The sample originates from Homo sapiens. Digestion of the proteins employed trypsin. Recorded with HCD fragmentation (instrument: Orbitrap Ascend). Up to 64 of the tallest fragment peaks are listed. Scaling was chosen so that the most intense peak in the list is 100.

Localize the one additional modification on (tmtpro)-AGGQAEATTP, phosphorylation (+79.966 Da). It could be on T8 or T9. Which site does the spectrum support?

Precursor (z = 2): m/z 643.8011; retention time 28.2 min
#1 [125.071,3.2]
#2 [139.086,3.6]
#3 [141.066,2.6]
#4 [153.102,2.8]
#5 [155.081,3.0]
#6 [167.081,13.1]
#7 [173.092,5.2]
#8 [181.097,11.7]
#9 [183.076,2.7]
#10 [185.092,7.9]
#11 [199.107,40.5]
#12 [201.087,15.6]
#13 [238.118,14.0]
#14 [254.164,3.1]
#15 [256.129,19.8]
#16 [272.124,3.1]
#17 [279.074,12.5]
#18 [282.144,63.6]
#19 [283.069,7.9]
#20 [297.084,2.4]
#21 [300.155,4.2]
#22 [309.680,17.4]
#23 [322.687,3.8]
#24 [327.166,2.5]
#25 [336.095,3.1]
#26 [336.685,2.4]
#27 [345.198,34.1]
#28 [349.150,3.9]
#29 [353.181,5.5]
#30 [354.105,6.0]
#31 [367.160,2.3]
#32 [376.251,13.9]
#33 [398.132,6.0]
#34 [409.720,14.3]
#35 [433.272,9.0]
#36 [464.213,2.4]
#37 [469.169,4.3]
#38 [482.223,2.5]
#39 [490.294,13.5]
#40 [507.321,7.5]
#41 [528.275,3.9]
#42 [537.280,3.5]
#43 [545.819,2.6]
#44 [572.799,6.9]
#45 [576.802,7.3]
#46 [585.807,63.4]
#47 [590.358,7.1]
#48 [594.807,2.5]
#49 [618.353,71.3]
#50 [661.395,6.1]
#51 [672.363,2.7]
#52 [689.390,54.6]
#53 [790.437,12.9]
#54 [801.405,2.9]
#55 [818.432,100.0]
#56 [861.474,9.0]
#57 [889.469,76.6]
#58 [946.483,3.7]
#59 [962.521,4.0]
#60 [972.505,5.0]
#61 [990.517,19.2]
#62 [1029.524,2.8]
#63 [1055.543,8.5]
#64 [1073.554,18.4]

Result: site T9, (tmtpro)-AGGQAEATT(ph)P. For y2 at 297.084 and b8 at 990.517, T9 gives a match and placement on T8 gives none.

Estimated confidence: 99%
Ions assigned: y2 = 297.084, y3 = 398.132, y4 = 469.169, b1 = 376.251, b2 = 433.272, b3 = 490.294, b4 = 618.353, b5 = 689.390, b6 = 818.432, b7 = 889.469, b8 = 990.517, y2-H3PO4 = 199.107, y2-H2O = 279.074, y3-H3PO4 = 300.155, b5-NH3 = 672.363, b6-NH3 = 801.405, b8-H2O = 972.505, b9-H3PO4 = 1073.554, a4 = 590.358, a5 = 661.395, a6 = 790.437, a7 = 861.474, a8 = 962.521, precursor-H3PO4++ = 594.807, internal-AT-H2O = 155.081, internal-AT = 173.092, internal-AE-H2O = 183.076, internal-AE = 201.087, internal-AEA = 272.124, internal-TT(ph) = 283.069, internal-ATT(ph)-H2O = 336.095, internal-ATT(ph) = 354.105